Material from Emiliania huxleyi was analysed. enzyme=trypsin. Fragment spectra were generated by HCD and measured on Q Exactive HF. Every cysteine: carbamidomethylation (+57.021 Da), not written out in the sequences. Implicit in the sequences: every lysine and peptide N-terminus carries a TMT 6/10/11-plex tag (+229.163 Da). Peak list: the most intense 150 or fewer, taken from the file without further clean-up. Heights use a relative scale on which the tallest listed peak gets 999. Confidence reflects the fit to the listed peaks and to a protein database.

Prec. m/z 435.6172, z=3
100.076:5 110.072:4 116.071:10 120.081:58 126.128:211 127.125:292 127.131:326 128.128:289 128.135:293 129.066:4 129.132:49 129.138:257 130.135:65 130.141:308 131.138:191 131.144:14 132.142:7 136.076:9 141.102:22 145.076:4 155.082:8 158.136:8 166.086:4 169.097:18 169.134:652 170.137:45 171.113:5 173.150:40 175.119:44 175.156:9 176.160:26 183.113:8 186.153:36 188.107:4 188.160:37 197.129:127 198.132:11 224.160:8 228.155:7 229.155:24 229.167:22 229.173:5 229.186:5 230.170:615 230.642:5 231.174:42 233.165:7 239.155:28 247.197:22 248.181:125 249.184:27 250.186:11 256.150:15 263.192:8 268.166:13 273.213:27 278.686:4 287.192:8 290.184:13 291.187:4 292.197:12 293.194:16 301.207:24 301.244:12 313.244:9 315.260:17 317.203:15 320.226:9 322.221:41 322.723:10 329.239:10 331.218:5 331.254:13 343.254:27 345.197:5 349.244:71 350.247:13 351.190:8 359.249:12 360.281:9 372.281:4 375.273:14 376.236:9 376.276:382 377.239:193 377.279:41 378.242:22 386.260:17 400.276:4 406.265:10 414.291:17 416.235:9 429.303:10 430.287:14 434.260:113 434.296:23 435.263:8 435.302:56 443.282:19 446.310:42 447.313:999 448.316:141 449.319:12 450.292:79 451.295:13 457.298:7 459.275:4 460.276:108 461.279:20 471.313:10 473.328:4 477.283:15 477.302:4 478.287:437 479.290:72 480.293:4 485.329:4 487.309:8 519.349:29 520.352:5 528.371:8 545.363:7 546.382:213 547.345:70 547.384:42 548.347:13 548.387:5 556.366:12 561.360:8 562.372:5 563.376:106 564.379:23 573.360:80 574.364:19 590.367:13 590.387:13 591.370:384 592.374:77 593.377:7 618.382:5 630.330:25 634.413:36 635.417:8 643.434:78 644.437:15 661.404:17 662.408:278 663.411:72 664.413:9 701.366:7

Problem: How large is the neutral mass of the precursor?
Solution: Computed: 1303.830 Da. Method: (m/z − 1.00728) × 3.

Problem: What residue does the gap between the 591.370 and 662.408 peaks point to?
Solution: Taking the difference yields 71.038, in agreement with alanine (A), residue mass 71.037.

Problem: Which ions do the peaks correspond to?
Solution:
| m/z | ion |
|---|---|
| 120.081 | immonium F |
| 126.128 | reporter |
| 127.125 | reporter |
| 127.131 | reporter |
| 128.128 | reporter |
| 128.135 | reporter |
| 129.132 | reporter |
| 129.138 | reporter |
| 130.135 | reporter |
| 130.141 | reporter |
| 131.138 | reporter |
| 131.144 | reporter |
| 132.142 | reporter isotope |
| 141.102 | int AP-CO |
| 169.097 | int AP |
| 169.134 | int PV-CO |
| 170.137 | int PV-CO isotope |
| 171.113 | int VA |
| 197.129 | int PV |
| 198.132 | int PV isotope |
| 224.160 | y(2)++ |
| 230.170 | intact tag |
| 231.174 | intact tag isotope |
| 268.166 | int APV |
| 322.221 | y(4)++ |
| 322.723 | y(4)++ isotope |
| 349.244 | a(1)+ |
| 350.247 | a(1)+ isotope |
| 359.249 | y(1)-NH3+ |
| 376.276 | y(1)+ |
| 377.239 | b(1)+ |
| 377.279 | y(1)+ isotope |
| 378.242 | b(1)+ isotope |
| 429.303 | y(2)-H2O+ |
| 430.287 | y(2)-NH3+ |
| 447.313 | y(2)+ |
| 448.316 | y(2)+ isotope |
| 449.319 | y(2)+ 2nd isotope |
| 450.292 | a(2)+ |
| 451.295 | a(2)+ isotope |
| 460.276 | b(2)-H2O+ |
| 461.279 | b(2)-H2O+ isotope |
| 478.287 | b(2)+ |
| 479.290 | b(2)+ isotope |
| 480.293 | b(2)+ 2nd isotope |
| 528.371 | y(3)-H2O+ |
| 546.382 | y(3)+ |
| 547.384 | y(3)+ isotope |
| 548.387 | y(3)+ 2nd isotope |
| 563.376 | a(3)+ |
| 564.379 | a(3)+ isotope |
| 573.360 | b(3)-H2O+ |
| 574.364 | b(3)-H2O+ isotope |
| 591.370 | b(3)+ |
| 592.374 | b(3)+ isotope |
| 593.377 | b(3)+ 2nd isotope |
| 634.413 | a(4)+ |
| 635.417 | a(4)+ isotope |
| 643.434 | y(4)+ |
| 644.437 | y(4)+ isotope |
| 662.408 | b(4)+ |
| 663.411 | b(4)+ isotope |
| 664.413 | b(4)+ 2nd isotope |

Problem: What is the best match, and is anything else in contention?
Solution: FTLAPVAK
Conf.: 0.99

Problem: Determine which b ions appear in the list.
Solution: b1, b2, b3 and b4.

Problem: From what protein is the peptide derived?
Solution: Phosphoglycerate kinase (EMIHUDRAFT_442739, R1F8J4), residues 79 to 86 (shared; other genes: 1).